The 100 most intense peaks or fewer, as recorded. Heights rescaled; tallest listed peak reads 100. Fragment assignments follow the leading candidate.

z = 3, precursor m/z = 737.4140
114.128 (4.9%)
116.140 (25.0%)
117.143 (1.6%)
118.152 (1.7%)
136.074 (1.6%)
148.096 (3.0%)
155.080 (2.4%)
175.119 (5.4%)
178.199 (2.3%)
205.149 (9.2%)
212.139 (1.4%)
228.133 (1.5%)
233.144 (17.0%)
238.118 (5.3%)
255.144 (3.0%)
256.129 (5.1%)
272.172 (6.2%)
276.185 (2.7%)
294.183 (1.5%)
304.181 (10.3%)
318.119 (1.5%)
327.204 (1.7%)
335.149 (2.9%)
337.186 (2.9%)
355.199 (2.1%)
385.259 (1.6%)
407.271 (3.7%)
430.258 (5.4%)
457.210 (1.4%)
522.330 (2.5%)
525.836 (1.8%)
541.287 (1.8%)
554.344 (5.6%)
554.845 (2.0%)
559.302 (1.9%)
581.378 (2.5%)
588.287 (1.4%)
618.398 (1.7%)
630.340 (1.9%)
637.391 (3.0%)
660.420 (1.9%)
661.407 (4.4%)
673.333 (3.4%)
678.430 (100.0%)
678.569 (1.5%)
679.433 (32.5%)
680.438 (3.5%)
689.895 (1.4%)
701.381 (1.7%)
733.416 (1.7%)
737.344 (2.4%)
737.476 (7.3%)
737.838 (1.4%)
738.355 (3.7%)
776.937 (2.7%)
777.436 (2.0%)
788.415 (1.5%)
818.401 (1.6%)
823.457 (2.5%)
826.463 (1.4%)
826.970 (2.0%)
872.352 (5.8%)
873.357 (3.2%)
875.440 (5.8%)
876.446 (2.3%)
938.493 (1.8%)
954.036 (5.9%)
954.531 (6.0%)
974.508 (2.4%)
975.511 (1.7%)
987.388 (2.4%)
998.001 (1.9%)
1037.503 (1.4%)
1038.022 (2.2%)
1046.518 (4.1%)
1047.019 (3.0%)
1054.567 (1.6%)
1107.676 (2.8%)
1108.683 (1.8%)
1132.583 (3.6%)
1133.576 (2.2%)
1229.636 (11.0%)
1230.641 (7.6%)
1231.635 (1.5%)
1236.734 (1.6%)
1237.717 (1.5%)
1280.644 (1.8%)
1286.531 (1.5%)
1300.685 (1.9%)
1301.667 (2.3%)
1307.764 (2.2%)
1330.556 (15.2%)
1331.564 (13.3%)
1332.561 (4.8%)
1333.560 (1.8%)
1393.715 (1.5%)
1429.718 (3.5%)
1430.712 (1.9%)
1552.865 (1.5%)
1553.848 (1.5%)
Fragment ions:
* 175.119 = y1 +R
* 272.172 = y2 +P
* 385.259 = y3 +L
* 581.378 = y5 +PV
* 678.430 = y6 +P
* 525.836 = y9(2+) +PK(me2+4)D
* 1107.676 = y10 +G
* 554.344 = y10(2+)
* 1236.734 = y11 +E
* 1307.764 = y12 +A
* 689.895 = y13(2+) +A
* 733.416 = y14(2+) +S
* 1552.865 = y15 +S
* 776.937 = y15(2+)
* 826.463 = y16(2+) +V
* 954.036 = y19(2+) +PGT
* 233.144 = b2 +(me2+4)-AE
* 304.181 = b3 +A
* 559.302 = b6 +PGT
* 974.508 = b11
* 255.144 = y2-NH3
* 661.407 = y6-NH3
* 541.287 = b6-H2O
* 205.149 = a2
* 276.185 = a3
* 155.080 = int PG
* 238.118 = int PGT-H2O
* 256.129 = int PGT
* 294.183 = int PPV
* 355.199 = int PGTV
* 430.258 = int GPK(me2+4)D
* 554.845 = y10(2+) isotope
* 679.433 = y6 isotope
* 680.438 = y6 2nd isotope
* 777.436 = y15(2+) isotope
* 826.970 = y16(2+) isotope
* 954.531 = y19(2+) isotope
* 975.511 = b11 isotope
* 1108.683 = y10 isotope
ID: (me2+4)-AEAPGTVSSAAEGPK(me2+4)DPPVLPR
Probability: 90%
Formula: C97H152[2H]8N26O32 | Monoisotopic mass: 2209.2194 Da | Mass error: +0.3 ppm | Intensity explained: 56% | Cleavages seen: 15 of 21 | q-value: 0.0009 | From protein: NudC domain-containing protein 3 (Nudcd3, Q8R1N4) | Location: 151-172 | Taxon: Mus musculus | Observed mass: 2209.220 Da | Order not fixed by the main ion series: A1-E2, P4-T6, P14-D16, P18-V19

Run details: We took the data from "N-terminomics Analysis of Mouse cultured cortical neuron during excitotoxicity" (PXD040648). Derived from Mus musculus. Proteins were proteolysed with trypsin. Fragmentation by HCD; spectra measured on LTQ Orbitrap.